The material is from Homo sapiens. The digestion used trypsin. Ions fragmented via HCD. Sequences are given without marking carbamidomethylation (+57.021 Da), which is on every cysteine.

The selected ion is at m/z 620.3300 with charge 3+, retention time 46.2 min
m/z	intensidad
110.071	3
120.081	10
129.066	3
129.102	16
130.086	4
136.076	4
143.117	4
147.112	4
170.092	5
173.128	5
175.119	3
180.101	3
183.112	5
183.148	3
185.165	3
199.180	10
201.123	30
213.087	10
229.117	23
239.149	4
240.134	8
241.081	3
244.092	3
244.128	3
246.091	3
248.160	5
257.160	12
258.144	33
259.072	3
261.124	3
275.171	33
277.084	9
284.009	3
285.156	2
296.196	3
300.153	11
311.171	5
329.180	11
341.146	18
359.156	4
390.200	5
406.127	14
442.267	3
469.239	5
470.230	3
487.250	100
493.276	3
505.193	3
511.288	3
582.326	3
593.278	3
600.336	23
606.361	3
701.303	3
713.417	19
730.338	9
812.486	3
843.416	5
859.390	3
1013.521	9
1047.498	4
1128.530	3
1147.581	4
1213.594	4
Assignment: LSQLSIM(+15.99)EEVLIPDQK, probability 99%
PTMs: oxidation on M7
Elemental formula: C81H139N19O28S
Monoisotopic mass: 1857.9758 Da
Intensity explained: 74%
Backbone bonds with an ion: 10 of 15
Protein: F-box/LRR-repeat protein 3 (FBXL3, Q9UKT7)
Measured neutral mass: 1857.968 Da
Stretches of unproven order: L1-S2, S5-E9
Ion assignments:
129.102 y1-H2O
130.086 y1-NH3
147.112 y1
173.128 a2
183.112 b2-H2O
201.123 b2
213.087 int PD
229.117 int EV
244.092 int DQ
244.128 y4 2+
257.160 y2-H2O
258.144 y2-NH3
259.072 int M(+15.99)E-H2O
261.124 int IM(+15.99)
275.171 y2
277.084 int M(+15.99)E
311.171 b3-H2O
329.180 b3
341.146 int PDQ
390.200 y3
406.127 int M(+15.99)EE
442.267 b4
469.239 y4-H2O
470.230 y4-NH3
487.250 y4
505.193 int M(+15.99)EEV
511.288 b5-H2O
582.326 y5-H2O
600.336 y5
713.417 y6
812.486 y7
1047.498 b9